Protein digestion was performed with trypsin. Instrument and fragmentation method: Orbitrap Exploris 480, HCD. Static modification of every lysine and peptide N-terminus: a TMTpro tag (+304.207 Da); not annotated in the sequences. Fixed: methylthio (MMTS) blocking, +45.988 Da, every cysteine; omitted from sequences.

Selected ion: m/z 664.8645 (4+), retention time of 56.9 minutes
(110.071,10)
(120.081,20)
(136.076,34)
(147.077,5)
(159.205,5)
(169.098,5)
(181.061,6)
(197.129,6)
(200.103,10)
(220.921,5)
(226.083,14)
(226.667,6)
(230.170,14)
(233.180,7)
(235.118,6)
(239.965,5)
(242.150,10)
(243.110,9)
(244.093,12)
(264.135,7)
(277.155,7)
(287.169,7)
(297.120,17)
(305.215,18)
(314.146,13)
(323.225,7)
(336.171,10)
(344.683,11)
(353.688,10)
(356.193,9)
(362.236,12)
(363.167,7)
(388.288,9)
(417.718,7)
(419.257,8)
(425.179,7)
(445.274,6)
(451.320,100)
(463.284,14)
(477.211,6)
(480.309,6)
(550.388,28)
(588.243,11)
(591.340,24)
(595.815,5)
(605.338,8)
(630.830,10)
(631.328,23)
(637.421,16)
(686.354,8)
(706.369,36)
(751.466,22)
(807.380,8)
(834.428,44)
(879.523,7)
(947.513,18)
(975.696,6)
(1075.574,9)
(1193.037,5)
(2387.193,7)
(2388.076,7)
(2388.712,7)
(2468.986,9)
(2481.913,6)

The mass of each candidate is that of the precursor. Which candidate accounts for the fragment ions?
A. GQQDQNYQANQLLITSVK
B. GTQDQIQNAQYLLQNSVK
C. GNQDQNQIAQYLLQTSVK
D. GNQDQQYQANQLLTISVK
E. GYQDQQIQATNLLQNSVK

B.

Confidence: secure, 99%
Identified fragments: 136.076 Imm-Y, 200.103 internal AQ, 242.150 internal QI, 243.110 internal QN, 244.093 internal QD, 277.155 internal YL, 305.215 tag ion, 314.146 internal QNA, 356.193 internal IQN, 362.236 b1, 363.167 internal AQY, 445.274 b2-H2O, 451.320 y1, 463.284 b2, 477.211 internal NAQY, 550.388 y2, 591.340 b3, 637.421 y3, 706.369 b4, 751.466 y4, 834.428 b5, 879.523 y5, 947.513 b6, 1075.574 b7